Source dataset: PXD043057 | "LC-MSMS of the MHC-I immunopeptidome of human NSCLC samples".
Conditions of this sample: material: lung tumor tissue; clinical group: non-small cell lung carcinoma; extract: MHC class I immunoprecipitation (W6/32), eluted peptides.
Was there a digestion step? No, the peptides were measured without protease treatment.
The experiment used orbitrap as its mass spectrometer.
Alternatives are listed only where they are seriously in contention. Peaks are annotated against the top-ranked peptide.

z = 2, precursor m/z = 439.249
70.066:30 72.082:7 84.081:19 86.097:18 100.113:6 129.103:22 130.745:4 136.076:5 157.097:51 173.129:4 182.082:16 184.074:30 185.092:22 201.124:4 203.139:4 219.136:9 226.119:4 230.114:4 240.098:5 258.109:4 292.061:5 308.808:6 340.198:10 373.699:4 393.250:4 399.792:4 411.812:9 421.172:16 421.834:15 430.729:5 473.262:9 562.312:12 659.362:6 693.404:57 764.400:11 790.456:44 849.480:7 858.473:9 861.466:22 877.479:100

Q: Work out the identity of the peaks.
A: 203.139 (y2+), 340.198 (y3+), 693.404 (y6+), 790.456 (y7+), 185.092 (b2+), 373.699 (b7++), 157.097 (a2+), 562.312 (internal PQKHA), 659.362 (internal PPQKHA), 70.066 (imm. P), 84.081 (imm. K-NH3), 86.097 (imm. L/I)

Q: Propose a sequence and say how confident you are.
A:
* SPPQKHAL (very strong, 98%)

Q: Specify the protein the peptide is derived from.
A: Teashirt homolog 2 (TSHZ2, Q9NRE2), residues 785 to 792.

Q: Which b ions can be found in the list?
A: b2 and b7.

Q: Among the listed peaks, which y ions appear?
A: y2, y3, y6 and y7.